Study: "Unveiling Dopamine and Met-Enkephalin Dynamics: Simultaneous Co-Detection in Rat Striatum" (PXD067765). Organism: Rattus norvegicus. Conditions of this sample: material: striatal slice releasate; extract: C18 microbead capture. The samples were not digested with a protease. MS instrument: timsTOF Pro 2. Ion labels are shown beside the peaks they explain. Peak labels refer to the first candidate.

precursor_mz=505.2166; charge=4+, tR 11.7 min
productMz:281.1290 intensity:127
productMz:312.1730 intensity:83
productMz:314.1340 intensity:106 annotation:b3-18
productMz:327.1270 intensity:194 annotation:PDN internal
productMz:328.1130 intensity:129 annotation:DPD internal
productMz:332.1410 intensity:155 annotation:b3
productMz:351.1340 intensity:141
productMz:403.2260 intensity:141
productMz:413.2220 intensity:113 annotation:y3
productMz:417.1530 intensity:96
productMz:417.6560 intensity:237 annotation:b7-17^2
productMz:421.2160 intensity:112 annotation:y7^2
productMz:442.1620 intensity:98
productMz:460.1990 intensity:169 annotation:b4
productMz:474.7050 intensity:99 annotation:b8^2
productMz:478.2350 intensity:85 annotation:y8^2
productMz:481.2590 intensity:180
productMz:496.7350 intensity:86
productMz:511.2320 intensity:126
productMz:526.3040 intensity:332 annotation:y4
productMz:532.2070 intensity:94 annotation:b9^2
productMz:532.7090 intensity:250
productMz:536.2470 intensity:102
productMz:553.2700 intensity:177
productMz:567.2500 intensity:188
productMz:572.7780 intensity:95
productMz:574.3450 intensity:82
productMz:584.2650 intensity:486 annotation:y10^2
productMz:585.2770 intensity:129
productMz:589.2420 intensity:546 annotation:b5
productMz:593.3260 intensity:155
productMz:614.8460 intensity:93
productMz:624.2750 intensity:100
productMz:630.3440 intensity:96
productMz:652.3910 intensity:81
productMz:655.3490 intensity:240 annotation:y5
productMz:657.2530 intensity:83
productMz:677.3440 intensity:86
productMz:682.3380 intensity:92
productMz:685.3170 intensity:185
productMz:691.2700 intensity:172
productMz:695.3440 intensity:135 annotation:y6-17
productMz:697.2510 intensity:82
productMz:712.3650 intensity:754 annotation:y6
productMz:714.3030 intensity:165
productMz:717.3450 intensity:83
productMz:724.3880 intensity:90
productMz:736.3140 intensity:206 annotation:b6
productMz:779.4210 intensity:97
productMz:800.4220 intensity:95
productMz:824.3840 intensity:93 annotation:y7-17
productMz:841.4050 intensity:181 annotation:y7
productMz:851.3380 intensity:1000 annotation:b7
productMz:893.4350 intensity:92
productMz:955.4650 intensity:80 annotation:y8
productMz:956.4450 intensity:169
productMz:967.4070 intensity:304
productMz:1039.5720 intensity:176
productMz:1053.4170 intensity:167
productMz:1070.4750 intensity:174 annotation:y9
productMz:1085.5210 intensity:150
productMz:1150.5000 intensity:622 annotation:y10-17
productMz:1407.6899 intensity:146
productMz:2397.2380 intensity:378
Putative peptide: HGHQEFDPDNEGELRHT (0.99)
Modified residues: none; Molecular formula: C84H120N28O31; Calculated monoisotopic mass: 2016.8674 Da; Intensity explained: 54%; Cleavages seen: 12 of 16; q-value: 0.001; Precursor neutral mass: 2016.837 Da